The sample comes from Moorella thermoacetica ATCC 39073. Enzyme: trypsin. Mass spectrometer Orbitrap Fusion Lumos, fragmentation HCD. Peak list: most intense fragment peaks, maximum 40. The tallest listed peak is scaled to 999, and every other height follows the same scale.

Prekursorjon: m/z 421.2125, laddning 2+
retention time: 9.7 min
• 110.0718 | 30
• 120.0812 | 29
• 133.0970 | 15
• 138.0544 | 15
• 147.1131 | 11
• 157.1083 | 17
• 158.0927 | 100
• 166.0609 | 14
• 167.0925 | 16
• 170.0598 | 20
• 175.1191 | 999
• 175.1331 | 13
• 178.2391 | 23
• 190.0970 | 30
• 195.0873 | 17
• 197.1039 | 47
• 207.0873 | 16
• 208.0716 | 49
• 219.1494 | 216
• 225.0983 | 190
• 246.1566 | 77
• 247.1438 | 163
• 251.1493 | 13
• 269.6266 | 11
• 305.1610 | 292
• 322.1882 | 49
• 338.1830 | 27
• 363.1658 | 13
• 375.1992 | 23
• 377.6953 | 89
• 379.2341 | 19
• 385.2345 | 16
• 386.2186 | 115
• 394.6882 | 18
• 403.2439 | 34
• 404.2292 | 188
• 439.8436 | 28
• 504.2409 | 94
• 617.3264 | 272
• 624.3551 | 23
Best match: SHLEEAR (99%)
Modified residues: none
Theoretical neutral mass: 840.4090 Da
Order taken from the database: none
Annotated peaks:
175.1191 y1
246.1566 y2
375.1992 y3
504.2409 y4
617.3264 y5
377.6953 y6++
225.0983 b2
338.1830 b3
157.1083 y1-H2O
158.0927 y1-NH3
207.0873 b2-H2O
197.1039 a2
251.1493 int HL
110.0718 imm(H)